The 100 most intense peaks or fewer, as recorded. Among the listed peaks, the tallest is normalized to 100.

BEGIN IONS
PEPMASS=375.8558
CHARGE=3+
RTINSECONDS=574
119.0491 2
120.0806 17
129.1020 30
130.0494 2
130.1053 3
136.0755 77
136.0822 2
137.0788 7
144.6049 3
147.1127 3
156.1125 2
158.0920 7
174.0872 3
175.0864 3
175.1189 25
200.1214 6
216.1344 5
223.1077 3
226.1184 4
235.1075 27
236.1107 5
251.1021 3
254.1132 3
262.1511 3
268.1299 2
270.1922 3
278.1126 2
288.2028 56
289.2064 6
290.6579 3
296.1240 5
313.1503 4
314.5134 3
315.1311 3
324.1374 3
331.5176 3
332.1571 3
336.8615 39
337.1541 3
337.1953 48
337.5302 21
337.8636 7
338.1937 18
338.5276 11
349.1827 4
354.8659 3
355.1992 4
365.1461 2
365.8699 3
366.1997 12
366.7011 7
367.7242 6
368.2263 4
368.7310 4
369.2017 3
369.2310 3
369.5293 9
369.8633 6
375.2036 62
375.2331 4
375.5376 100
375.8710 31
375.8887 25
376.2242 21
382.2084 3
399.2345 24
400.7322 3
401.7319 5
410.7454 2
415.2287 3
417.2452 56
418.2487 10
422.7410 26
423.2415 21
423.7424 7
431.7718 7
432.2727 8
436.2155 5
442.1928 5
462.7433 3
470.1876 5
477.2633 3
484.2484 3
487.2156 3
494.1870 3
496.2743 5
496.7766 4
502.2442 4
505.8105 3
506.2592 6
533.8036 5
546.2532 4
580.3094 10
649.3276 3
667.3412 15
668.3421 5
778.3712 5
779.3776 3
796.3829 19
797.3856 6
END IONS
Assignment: NSKESYELR [confident]
Elemental formula: C47H76N14O18
Precursor error: -0.6 ppm
Protein match: Large ribosomal subunit protein eL22 (RPL22, P35268)
Neutral mass: 1124.546 Da
Annotated peaks: 175.1189 is y1, 288.2028 is y2, 144.6049 is y2^2+, 417.2452 is y3, 580.3094 is y4, 290.6579 is y4^2+, 667.3412 is y5, 796.3829 is y6, 462.7433 is y7^2+, 506.2592 is y8^2+, 546.2532 is b5, 158.0920 is y1-17, 270.1922 is y2-18, 399.2345 is y3-18, 200.1214 is y3-18^2+, 649.3276 is y5-18, 778.3712 is y6-18, 313.1503 is b3-17, 442.1928 is b4-17, 174.0872 is a2, 216.1344 is internal-SK, 223.1077 is internal-SY-28, 251.1021 is internal-SY, 136.0755 is imm(Y), 137.0788 is imm(Y) iso1, 289.2064 is y2 iso1, 418.2487 is y3 iso1, 668.3421 is y5 iso1, 779.3776 is y6-18 iso1, 797.3856 is y6 iso1

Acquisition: Organism: Homo sapiens. Experimental condition: strain: LP-1; material: cell line MHC class I immunopeptides; extract: 35% acetonitrile C18 elution. Note that the peptides were measured with no protease digestion. The peptide ions were fragmented by HCD; the mass spectrometer was Q Exactive.